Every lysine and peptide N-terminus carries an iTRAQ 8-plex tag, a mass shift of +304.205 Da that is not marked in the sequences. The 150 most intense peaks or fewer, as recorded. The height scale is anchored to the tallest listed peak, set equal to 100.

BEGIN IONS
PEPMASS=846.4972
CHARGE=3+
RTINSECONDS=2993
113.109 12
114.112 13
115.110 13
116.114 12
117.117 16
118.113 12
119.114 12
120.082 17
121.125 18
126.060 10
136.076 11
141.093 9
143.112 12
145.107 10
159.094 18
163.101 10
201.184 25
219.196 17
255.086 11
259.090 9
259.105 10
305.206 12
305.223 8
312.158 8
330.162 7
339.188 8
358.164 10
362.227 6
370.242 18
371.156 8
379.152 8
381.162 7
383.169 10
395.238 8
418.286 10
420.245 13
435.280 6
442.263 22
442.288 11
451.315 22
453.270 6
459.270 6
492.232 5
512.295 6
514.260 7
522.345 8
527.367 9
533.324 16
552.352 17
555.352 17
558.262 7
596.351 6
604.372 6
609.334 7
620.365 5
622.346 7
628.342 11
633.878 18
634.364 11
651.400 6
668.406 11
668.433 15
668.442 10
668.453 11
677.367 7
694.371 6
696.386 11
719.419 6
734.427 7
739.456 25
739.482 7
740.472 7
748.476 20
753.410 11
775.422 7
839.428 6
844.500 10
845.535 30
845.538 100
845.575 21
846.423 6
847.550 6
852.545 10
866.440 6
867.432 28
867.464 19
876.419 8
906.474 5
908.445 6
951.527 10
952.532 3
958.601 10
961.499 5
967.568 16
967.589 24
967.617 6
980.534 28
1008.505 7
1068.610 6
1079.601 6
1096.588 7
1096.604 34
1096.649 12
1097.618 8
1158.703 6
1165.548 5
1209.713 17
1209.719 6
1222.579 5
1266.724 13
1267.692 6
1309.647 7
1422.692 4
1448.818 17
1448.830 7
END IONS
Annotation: y1 +K = 451.315 | y4 +PVT = 748.476 | b1 +H = 442.263 | b2 +L = 555.352 | b3 +I = 668.442 | b4 +A = 739.482 | b4(2+) = 370.242 | b5 +I = 852.545 | b6 +D = 967.589 | b7 +E = 1096.649 | b8 +L = 1209.713 | b9 +G = 1266.724 | b9(2+) = 633.878 | b8-H2O(2+) = 596.351 | b11-H2O = 1448.830 | a2 = 527.367 | reporter = 113.109 | reporter = 114.112 | reporter = 115.110 | reporter = 116.114 | reporter = 117.117 | reporter = 118.113 | reporter = 119.114
Best candidate: HLIAIDELGISLIPPVTK [confident]
Chemical formula: C104[13C]14H201N27[15N]2O31
Precursor mass error: -29.8 ppm
Cleavages seen: 11 of 17
Precursor neutral mass: 2536.470 Da

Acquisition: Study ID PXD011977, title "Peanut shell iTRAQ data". Material from Arachis hypogaea was analysed. Peptides were generated by digestion with trypsin. Which instrument? TripleTOF 5600.